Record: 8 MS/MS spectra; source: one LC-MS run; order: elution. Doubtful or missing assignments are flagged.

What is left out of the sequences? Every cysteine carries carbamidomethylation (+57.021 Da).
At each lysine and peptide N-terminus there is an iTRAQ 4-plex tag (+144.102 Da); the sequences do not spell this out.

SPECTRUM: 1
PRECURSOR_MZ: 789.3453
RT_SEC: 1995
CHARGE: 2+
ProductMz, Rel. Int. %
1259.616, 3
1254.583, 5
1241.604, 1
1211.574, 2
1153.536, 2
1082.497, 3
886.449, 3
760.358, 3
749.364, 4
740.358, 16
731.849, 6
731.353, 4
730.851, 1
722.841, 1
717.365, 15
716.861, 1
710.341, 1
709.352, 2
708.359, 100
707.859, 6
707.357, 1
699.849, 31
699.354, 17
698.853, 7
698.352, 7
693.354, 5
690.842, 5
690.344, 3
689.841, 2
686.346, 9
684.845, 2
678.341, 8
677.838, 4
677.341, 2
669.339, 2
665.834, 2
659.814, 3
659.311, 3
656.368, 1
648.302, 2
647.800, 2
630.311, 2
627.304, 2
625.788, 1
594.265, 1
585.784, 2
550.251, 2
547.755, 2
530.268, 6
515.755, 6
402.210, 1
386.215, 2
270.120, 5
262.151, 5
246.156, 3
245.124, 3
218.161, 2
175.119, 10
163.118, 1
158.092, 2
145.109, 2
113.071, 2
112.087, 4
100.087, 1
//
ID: TAS[+79.9663]GGRTEQGM[+15.9949]SR, 0.85 / anything else, 0.15
Intensity explained: 20%; Neutral mass: 1576.676 Da; Order taken from the database: A2-S3, G4-E8, Q9-M11
Annotated peaks:
- y1 +R, 175.119
- y2 +S, 262.151
- y5 +QGM[+15.9949], 594.265
- y10^2, 547.755
- b1 +T, 246.156
- y1-NH3, 158.092
- y2-NH3, 245.124
- y4-CH4SO, 402.210
- y5-CH4SO, 530.268
- y6-CH4SO, 659.311
- y7-CH4SO, 760.358
- y10-CH4SO^2, 515.755
- b3-H3PO4, 386.215
- b8-H3PO4, 886.449
- a1, 218.161
- prec-H3PO4^2, 740.358
- R-NH3 immonium, 112.087
- intact tag, 145.109

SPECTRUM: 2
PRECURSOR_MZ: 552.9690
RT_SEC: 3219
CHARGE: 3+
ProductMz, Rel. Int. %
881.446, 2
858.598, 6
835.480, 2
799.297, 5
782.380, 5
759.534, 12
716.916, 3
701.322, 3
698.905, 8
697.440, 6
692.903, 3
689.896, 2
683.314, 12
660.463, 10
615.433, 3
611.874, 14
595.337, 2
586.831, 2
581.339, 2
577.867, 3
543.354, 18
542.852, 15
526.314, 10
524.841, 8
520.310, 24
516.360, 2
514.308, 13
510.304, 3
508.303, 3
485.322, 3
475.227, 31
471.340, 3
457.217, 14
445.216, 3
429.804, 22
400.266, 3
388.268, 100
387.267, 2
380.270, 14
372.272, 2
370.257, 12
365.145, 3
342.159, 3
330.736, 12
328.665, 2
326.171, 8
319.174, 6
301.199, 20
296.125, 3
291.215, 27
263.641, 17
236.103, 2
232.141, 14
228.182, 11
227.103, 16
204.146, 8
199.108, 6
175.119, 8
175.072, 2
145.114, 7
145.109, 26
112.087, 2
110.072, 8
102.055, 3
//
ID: SSSS[+79.9663]PEVVKPK, 0.85 / SSS[+79.9663]SPEVVKPK, 0.15
The doubt is over which residue is modified.
Intensity explained: 66%; Neutral mass: 1655.885 Da; Order taken from the database: S3-S4, P5-E6
Annotated peaks under the best match:
- y1 +K, 291.215
- y2 +P, 388.268
- y3 +K, 660.463
- y3^2, 330.736
- y4 +V, 759.534
- y4^2, 380.270
- y5 +V, 858.598
- y5^2, 429.804
- y7^2 +PE, 542.852
- b1 +S, 232.141
- b2 +S, 319.174
- b6, 799.297
- y2-H2O, 370.257
- y6-H2O^2, 485.322
- b4-H3PO4, 475.227
- b6-H3PO4, 701.322
- a1, 204.146
- prec-H3PO4^3, 520.310
- int SS, 175.072
- int PE-CO, 199.108
- int PE, 227.103
- int PEV, 326.171
- int VK, 372.272
- int VVK, 471.340
- int PEVVK, 697.440
- E immonium, 102.055
- intact tag, 145.109
- y7^2+i, 543.354

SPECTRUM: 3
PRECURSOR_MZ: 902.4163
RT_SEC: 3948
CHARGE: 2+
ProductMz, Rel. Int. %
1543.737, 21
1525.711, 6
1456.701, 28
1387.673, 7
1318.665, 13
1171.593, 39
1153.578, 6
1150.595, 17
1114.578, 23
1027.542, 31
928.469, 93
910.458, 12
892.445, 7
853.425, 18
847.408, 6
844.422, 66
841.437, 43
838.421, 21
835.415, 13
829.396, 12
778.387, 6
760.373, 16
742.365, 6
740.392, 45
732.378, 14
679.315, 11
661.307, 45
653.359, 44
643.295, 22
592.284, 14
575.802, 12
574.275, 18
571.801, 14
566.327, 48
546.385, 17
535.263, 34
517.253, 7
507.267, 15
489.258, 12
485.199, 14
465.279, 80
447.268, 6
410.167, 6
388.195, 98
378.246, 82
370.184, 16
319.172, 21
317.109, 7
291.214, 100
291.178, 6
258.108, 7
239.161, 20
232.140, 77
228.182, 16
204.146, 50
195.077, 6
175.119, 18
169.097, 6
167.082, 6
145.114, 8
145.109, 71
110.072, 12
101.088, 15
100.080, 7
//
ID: SSS[+79.9663]FGSVSTSSTSSK, 0.98
Intensity explained: 66%; Neutral mass: 1802.818 Da; Order taken from the database: none
Annotated peaks:
- y1 +K, 291.214
- y2 +S, 378.246
- y3 +S, 465.279
- y4 +T, 566.327
- y5 +S, 653.359
- y6 +S, 740.392
- y7 +T, 841.437
- y8 +S, 928.469
- y9 +V, 1027.542
- y10 +S, 1114.578
- y11 +G, 1171.593
- y12 +F, 1318.665
- b1 +S, 232.140
- b2 +S, 319.172
- y3-H2O, 447.268
- y8-H2O, 910.458
- y11-H2O, 1153.578
- y13-H3PO4, 1387.673
- b3-H3PO4, 388.195
- b4-H3PO4, 535.263
- b5-H3PO4, 592.284
- b6-H3PO4, 679.315
- b7-H3PO4, 778.387
- a1, 204.146
- a2, 291.178
- prec-H3PO4^2, 853.425
- intact tag, 145.109

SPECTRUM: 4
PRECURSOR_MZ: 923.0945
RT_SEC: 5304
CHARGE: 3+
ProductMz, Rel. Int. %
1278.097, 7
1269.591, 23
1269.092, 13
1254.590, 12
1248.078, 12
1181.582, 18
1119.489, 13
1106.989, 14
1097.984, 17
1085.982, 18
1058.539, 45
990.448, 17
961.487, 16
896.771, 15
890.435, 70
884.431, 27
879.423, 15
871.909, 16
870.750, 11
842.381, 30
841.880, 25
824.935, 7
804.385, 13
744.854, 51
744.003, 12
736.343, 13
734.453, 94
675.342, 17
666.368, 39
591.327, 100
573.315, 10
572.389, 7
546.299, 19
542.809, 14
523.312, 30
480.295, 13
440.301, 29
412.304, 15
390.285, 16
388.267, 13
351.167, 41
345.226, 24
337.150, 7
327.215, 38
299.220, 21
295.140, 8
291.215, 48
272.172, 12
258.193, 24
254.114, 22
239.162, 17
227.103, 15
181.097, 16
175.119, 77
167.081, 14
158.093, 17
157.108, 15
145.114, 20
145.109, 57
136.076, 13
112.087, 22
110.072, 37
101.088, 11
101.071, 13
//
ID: S[+79.9663]LLPEEDRDNVREGEEENLGSR, 0.90
Intensity explained: 34%; Neutral mass: 2766.262 Da; Order taken from the database: S1-L3, P4-D9, N10-R12, G14-E15, N18-S21
Annotated peaks:
- y1 +R, 175.119
- y5, 546.299
- y6 +E, 675.342
- y7 +E, 804.385
- y9 +GE, 990.448
- y10 +E, 1119.489
- y13^2 +NVR, 744.854
- y19^3, 744.003
- y1-H2O, 157.108
- y1-NH3, 158.093
- y13-NH3^2, 736.343
- y15-NH3^2, 871.909
- y19-NH3^2, 1106.989
- b2-H3PO4, 327.215
- b3-H3PO4, 440.301
- b9-H3PO4, 1181.582
- prec-H3PO4^3, 890.435
- R-NH3 immonium, 112.087
- intact tag, 145.109

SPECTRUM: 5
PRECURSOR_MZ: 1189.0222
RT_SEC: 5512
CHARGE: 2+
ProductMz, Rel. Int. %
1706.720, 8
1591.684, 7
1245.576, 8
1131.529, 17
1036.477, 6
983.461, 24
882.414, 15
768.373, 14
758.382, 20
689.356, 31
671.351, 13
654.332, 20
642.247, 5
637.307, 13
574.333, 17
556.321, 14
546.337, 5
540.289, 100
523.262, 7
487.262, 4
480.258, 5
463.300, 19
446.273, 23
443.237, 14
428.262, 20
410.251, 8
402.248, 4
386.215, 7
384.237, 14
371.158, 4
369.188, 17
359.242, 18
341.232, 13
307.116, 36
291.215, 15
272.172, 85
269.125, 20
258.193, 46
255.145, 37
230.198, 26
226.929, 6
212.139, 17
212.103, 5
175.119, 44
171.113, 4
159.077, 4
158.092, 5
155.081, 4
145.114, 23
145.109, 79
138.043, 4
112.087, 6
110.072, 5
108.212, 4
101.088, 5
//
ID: LTSQDS[+79.9663]YNNFTNNNPGNPR, 0.95
Intensity explained: 77%; Neutral mass: 2376.030 Da; Order taken from the database: S6-F10
Annotated peaks:
- y1 +R, 175.119
- y2 +P, 272.172
- y3 +N, 386.215
- y4 +G, 443.237
- y5 +P, 540.289
- y6 +N, 654.332
- y7 +N, 768.373
- y8 +N, 882.414
- y9 +T, 983.461
- b1 +L, 258.193
- b2 +T, 359.242
- b3 +S, 446.273
- b4 +Q, 574.333
- b5 +D, 689.356
- y1-NH3, 158.092
- y2-NH3, 255.145
- y3-NH3, 369.188
- y5-NH3, 523.262
- y6-NH3, 637.307
- b2-H2O, 341.232
- b3-H2O, 428.262
- b4-H2O, 556.321
- b5-H2O, 671.351
- b6-H3PO4, 758.382
- a1, 230.198
- a4, 546.337
- int PG, 155.081
- int NP, 212.103
- int NPG, 269.125
- R-NH3 immonium, 112.087
- intact tag, 145.109

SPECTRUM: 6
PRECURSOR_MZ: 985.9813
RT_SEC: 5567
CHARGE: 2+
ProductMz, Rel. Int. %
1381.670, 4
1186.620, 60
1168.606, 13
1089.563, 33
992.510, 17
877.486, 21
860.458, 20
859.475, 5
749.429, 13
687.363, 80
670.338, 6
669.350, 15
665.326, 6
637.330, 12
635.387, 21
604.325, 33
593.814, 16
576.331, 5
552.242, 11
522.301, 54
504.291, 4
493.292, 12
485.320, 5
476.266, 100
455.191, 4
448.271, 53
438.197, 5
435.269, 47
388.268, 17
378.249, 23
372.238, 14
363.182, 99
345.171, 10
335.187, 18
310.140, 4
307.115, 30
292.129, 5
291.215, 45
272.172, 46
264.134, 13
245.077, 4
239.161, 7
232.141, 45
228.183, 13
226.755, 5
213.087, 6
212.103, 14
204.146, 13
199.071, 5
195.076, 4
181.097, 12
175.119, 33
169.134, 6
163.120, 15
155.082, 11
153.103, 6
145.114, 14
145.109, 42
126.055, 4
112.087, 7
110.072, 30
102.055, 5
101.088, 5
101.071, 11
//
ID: SMLQT[+79.9663]PPDQNLSGSK, 0.99
Intensity explained: 71%; Neutral mass: 1969.948 Da; Order taken from the database: none
Annotated peaks:
- y1 +K, 291.215
- y2 +S, 378.249
- y3 +G, 435.269
- y4 +S, 522.301
- y5 +L, 635.387
- y6 +N, 749.429
- y7 +Q, 877.486
- y8 +D, 992.510
- y9 +P, 1089.563
- y10 +P, 1186.620
- y10^2, 593.814
- b1 +S, 232.141
- b2 +M, 363.182
- b3 +L, 476.266
- b4 +Q, 604.325
- y4-H2O, 504.291
- y7-H2O, 859.475
- y7-NH3, 860.458
- y10-H2O, 1168.606
- b2-H2O, 345.171
- b5-H3PO4, 687.363
- a1, 204.146
- a2, 335.187
- a3, 448.271
- a4, 576.331
- int PD, 213.087
- int PPD, 310.140
- int PPDQ, 438.197
- int PDQN, 455.191
- int PPDQN, 552.242
- int PPDQNL, 665.326
- Q immonium, 101.071
- intact tag, 145.109

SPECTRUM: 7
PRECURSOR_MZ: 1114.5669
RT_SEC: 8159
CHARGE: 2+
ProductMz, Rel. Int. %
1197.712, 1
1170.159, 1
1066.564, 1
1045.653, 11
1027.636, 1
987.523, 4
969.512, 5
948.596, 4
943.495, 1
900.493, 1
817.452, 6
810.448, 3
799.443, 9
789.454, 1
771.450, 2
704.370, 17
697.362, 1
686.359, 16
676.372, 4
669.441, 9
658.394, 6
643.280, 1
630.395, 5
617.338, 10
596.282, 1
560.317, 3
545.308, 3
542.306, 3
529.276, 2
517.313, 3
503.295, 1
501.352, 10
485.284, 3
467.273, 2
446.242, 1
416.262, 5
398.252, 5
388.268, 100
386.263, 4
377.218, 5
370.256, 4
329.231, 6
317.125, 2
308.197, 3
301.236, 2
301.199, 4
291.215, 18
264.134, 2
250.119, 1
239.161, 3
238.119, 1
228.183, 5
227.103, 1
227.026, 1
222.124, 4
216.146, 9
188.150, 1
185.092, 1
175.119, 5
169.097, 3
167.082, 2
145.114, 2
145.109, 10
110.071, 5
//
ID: ALSSGGSITS[+79.9663]PPLS[+79.9663]PALPK, 0.75 / ALSSGGSIT[+79.9663]SPPLS[+79.9663]PALPK, 0.25
The doubt is over which residue is modified.
Neutral mass: 2227.119 Da
Annotated peaks under the best match:
- y1 +K, 291.215
- y2 +P, 388.268
- y3 +L, 501.352
- y5 +PA, 669.441
- b1 +A, 216.146
- b2 +L, 329.231
- b3 +S, 416.262
- b4 +S, 503.295
- b5 +G, 560.317
- b6 +G, 617.338
- b7 +S, 704.370
- b8 +I, 817.452
- y2-H2O, 370.256
- y8-H3PO4, 948.596
- y9-H3PO4, 1045.653
- b3-H2O, 398.252
- b4-H2O, 485.284
- b5-H2O, 542.306
- b7-H2O, 686.359
- b8-H2O, 799.443
- b9-H2O, 900.493
- b10-H3PO4, 987.523
- a1, 188.150
- a2, 301.236
- a7, 676.372
- a8, 789.454
- int PA, 169.097
- int PPL, 308.197
- int PPLS[+79.9663]PA, 643.280
- intact tag, 145.109

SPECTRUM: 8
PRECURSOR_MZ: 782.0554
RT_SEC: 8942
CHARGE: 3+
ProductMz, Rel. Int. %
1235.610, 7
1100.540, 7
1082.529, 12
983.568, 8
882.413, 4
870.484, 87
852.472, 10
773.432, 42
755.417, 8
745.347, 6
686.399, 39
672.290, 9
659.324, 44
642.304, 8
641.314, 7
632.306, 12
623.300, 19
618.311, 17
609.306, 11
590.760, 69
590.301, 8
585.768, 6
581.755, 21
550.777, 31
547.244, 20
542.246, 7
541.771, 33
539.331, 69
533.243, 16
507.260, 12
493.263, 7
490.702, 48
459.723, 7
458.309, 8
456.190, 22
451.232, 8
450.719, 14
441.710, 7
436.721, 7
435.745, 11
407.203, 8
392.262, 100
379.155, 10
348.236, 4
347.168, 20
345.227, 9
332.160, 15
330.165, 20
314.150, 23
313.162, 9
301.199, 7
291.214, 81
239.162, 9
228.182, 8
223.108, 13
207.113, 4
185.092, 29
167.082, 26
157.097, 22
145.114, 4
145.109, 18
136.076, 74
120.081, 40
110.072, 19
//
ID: SDSRS[+79.9663]PGSISYLPSFFTK, 0.98
Intensity explained: 78%; Neutral mass: 2343.144 Da; Order taken from the database: S1-D2, S3-R4, P6-G7, S8-Y11
Annotated peaks:
- y1 +K, 291.214
- y2 +T, 392.262
- y3 +F, 539.331
- y4 +F, 686.399
- y5 +S, 773.432
- y6 +P, 870.484
- y6^2, 435.745
- y7 +L, 983.568
- b2 +SD, 347.168
- b4 +SR, 590.301
- b5^2 +S[+79.9663], 379.155
- b7^2 +PG, 456.190
- y5-H2O, 755.417
- y6-H2O, 852.472
- b5-H3PO4, 659.324
- b5-H3PO4^2, 330.165
- b7-H3PO4^2, 407.203
- b8-H3PO4^2, 450.719
- b8-H2O^2, 490.702
- b9-H3PO4^2, 507.260
- b9-H2O^2, 547.244
- b10-H3PO4, 1100.540
- b10-H3PO4^2, 550.777
- b10-H2O^2, 590.760
- b11-H3PO4^2, 632.306
- b11-H2O^2, 672.290
- int PS-CO, 157.097
- int PS-H2O, 167.082
- int PS, 185.092
- int PSF-H2O, 314.150
- int PSF, 332.160
- F immonium, 120.081
- Y immonium, 136.076
- intact tag, 145.109

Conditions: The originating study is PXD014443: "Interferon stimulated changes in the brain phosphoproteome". The sample was taken from Mus musculus. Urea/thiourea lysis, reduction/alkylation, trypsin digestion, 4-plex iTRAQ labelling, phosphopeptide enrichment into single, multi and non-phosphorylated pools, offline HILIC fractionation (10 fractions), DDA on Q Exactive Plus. Sample details: material: primary astrocytes; extract: singly phosphorylated peptides; fraction: 2. Cleavage enzyme: trypsin.